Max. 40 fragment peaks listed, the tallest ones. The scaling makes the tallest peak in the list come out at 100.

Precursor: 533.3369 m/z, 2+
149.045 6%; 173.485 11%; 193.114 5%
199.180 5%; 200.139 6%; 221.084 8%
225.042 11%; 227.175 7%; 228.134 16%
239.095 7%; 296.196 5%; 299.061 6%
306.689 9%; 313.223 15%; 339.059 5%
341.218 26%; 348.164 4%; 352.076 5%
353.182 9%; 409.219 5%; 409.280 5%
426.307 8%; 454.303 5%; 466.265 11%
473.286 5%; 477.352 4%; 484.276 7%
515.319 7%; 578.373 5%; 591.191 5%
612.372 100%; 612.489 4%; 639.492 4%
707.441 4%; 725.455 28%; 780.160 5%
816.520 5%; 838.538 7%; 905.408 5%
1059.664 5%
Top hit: GGILLPPSAIK (90%)
Formula: C50H88N12O13 | Calculated mass: 1064.6594 Da | Intensity explained: 66% | Bonds covered: 4 of 10 | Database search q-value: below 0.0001 | Organism: Chlamydomonas reinhardtii | Stretches of unproven order: G1-I3, P7-K11
Annotated peaks:
* 515.319 = y5
* 612.372 = y6 +P
* 306.689 = y6++
* 725.455 = y7 +L
* 838.538 = y8 +L
* 228.134 = b3 +GGI
* 341.218 = b4 +L
* 454.303 = b5 +L
* 313.223 = y3-H2O
* 707.441 = y7-H2O
* 200.139 = a3
* 426.307 = a5
* 199.180 = internal-IL-CO
* 227.175 = internal-IL
* 353.182 = internal-PPSA
* 466.265 = internal-PPSAI

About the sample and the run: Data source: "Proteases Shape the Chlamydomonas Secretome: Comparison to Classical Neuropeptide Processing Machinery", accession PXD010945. Species of origin: Chlamydomonas reinhardtii. Sample conditions: material: soluble secretome of mating gametes; extract: SDS-PAGE gel slice, tryptic digest. enzyme=trypsin. These spectra were measured on Orbitrap Fusion.